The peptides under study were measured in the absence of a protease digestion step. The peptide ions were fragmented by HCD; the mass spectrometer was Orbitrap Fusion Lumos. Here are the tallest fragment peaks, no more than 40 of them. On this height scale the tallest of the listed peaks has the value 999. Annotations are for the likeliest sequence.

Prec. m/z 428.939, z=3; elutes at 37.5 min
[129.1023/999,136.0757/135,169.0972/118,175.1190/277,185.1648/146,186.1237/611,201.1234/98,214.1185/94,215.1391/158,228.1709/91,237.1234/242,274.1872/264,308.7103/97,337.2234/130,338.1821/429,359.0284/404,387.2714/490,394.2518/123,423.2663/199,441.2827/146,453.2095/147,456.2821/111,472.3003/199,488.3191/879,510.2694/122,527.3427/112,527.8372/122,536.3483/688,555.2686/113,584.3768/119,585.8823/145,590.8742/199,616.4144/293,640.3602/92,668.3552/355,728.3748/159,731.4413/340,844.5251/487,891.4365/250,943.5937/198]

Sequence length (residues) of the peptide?
11 residues.

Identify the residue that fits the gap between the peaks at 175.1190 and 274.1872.
The gap equals 99.0682 and corresponds to valine (V), which has a residue mass of 99.0684.

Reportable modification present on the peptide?
No, none.

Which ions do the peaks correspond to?
175.1190 y1, 274.1872 y2, 387.2714 y3, 488.3191 y4, 616.4144 y5, 308.7103 y5^2+, 731.4413 y6, 844.5251 y7, 943.5937 y8, 472.3003 y8^2+, 536.3483 y9^2+, 585.8823 y10^2+, 214.1185 b2, 441.2827 b4, 527.3427 y9-H2O^2+, 527.8372 y9-NH3^2+, 186.1237 a2, 423.2663 precursor-NH3^3+, 215.1391 int TL, 228.1709 int VK, 456.2821 int KVID

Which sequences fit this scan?
NVKVIDKTLVR
Certainty: 99%

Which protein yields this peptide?
2-Hydroxyacid oxidase 1 (HAO1, Q9UJM8), residues 351 to 361.